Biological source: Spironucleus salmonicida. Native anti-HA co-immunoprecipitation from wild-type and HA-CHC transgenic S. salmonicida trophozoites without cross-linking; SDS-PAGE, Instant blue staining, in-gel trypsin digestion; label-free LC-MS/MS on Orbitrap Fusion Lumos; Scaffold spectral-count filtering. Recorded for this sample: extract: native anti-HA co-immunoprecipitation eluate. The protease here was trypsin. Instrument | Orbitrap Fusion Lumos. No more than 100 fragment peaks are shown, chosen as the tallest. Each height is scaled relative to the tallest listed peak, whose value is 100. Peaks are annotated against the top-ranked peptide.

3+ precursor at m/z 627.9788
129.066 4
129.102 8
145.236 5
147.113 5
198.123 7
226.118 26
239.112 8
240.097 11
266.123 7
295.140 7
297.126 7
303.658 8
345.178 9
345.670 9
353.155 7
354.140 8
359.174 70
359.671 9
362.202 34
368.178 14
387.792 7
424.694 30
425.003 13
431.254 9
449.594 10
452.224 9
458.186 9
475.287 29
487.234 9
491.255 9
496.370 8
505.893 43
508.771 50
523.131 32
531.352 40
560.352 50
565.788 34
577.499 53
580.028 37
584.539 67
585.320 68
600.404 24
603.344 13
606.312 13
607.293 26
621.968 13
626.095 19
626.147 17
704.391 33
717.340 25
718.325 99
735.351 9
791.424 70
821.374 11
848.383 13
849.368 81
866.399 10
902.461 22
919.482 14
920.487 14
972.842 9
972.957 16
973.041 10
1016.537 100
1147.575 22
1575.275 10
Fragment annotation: 147.113: y1 +K, 362.202: y3 +SQ, 475.287: y4 +I, 603.344: y5 +Q, 704.391: y6 +T, 791.424: y7 +S, 919.482: y8 +Q, 1016.537: y9 +P, 508.771: y9++, 1147.575: y10 +M, 607.293: b5, 735.351: b6 +Q, 368.178: b6++, 866.399: b7 +M, 129.102: y1-H2O, 345.178: y3-NH3, 902.461: y8-NH3, 239.112: b2-H2O, 240.097: b2-NH3, 353.155: b3-H2O, 354.140: b3-NH3, 452.224: b4-H2O, 717.340: b6-H2O, 718.325: b6-NH3, 359.174: b6-H2O++, 848.383: b7-H2O, 849.368: b7-NH3, 424.694: b7-H2O++, 198.123: internal-PQ-CO, 226.118: internal-PQ, 266.123: internal-HQ, 920.487: y8 iso1
Possible peptides:
- QQNVHQMPQSTQISQK (confidence 99%)
Error: -0.9 ppm
Share of listed intensity explained: 56%
Bond coverage: 10 of 15
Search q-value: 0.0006
Measured neutral mass: 1880.915 Da